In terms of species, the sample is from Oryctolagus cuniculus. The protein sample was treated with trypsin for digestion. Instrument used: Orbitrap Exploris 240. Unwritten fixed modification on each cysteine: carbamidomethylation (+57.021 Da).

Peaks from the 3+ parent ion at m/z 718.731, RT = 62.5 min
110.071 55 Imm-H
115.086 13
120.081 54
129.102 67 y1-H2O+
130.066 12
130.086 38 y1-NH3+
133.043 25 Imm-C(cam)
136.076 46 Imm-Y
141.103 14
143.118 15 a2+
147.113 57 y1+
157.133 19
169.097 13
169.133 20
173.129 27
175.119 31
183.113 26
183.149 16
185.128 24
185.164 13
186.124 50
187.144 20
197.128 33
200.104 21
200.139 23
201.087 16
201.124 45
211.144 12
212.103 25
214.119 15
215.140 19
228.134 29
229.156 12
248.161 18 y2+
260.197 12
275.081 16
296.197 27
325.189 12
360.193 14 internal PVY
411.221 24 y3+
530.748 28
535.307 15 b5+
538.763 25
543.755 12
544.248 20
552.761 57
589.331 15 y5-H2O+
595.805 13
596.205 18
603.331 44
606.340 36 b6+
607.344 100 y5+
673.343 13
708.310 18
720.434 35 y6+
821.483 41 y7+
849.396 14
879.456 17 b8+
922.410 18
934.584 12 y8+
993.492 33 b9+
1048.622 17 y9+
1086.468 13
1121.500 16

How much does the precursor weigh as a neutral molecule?
Taking the proton mass 1.00728 off the m/z and then multiplying by 3 gives 2153.171 Da.

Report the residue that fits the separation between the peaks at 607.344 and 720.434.
The step is 113.090; leucine or isoleucine (L/I) has residue mass 113.084 and matches it.

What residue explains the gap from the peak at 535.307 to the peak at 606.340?
The match is alanine (A): gap 71.033, residue mass 71.037.

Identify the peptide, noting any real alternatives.
GLVHQAICNLNITLPVYTK
Confidence in the match: very strong, 99%

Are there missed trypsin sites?
No, none.